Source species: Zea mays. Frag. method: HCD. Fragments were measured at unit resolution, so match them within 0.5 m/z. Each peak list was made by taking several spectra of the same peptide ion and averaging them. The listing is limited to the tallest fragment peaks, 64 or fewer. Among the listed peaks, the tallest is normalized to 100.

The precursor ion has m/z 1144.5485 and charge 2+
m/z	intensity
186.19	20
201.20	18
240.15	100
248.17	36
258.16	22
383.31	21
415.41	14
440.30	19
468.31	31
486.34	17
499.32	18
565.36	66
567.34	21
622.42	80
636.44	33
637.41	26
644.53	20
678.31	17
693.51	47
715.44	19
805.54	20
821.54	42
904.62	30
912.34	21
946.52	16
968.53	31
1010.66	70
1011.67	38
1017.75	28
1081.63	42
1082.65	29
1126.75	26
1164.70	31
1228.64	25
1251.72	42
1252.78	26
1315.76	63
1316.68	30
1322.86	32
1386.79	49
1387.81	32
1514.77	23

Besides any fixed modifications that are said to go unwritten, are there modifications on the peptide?
The answer is yes: oxidation on M15 and carbamidomethylation on C18.

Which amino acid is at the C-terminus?
K, that is, lysine.

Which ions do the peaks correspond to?
248.17 -> y2 +TK | 622.42 -> y5 +C(+57.02)TL | 693.51 -> y6 +A | 821.54 -> y7 +Q | 968.53 -> y8 +M(+15.99) | 1081.63 -> y9 +L | 1228.64 -> y10 +F | 1315.76 -> y11 +S | 1386.79 -> y12 +A | 1514.77 -> y13 +Q | 258.16 -> b3 +GTV | 486.34 -> b5 +LD | 240.15 -> b3-H2O | 468.31 -> b5-H2O | 1082.65 -> y9+i | 1316.68 -> y11+i | 1387.81 -> y12+i

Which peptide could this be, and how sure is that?
GTVLDSGGSQASFLM(+15.99)QAC(+57.02)TLTK, probability 0.99

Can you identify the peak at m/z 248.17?
The signal at m/z 248.17 is annotated y2: the last 2 residues (TK), charge 1+.

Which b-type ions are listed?
b3 and b5.

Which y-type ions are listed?
y2, y5, y6, y7, y8, y9, y10, y11, y12 and y13.